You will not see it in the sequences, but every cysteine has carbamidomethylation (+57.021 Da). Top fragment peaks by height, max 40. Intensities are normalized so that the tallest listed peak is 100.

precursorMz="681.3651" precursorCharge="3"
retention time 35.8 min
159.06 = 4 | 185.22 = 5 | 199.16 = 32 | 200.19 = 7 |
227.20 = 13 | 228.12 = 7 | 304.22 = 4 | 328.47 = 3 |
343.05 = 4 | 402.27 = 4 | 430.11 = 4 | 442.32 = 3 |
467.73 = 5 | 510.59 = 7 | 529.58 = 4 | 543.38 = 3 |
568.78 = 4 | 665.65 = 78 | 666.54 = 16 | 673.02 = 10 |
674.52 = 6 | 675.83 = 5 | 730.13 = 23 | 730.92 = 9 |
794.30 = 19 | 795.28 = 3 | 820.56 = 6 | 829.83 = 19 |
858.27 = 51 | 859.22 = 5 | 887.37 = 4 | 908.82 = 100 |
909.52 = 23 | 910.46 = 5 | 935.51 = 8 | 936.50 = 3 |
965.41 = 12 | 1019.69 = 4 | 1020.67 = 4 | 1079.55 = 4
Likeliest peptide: IITGAQEPGRPQVTQGYAR
Estimated confidence: 0.99
Bonds covered: 8 of 18; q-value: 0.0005; Stretches of unproven order: A5-Q6, P8-R10, P11-V13, T14-R19
Fragment matches: 1019.69: y(9); 510.59: y(9)++; 665.65: y(12)++; 730.13: y(13)++; 829.83: y(15)++; 858.27: y(16)++; 908.82: y(17)++; 965.41: y(18)++; 227.20: b(2); 674.52: b(13)++; 820.56: y(15)-H2O++; 199.16: a(2); 794.30: y(7) or y(14)++

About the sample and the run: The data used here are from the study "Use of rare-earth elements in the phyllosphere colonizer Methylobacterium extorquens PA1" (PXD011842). The biological material was derived from Methylorubrum extorquens PA1. Conditions of this sample: strain: PA1; material: bacterial cells. Digestion enzyme: trypsin. The mass spectrometer used was Orbitrap Fusion, with HCD as the fragmentation method. Fragments were measured at unit resolution, so match them within 0.5 m/z.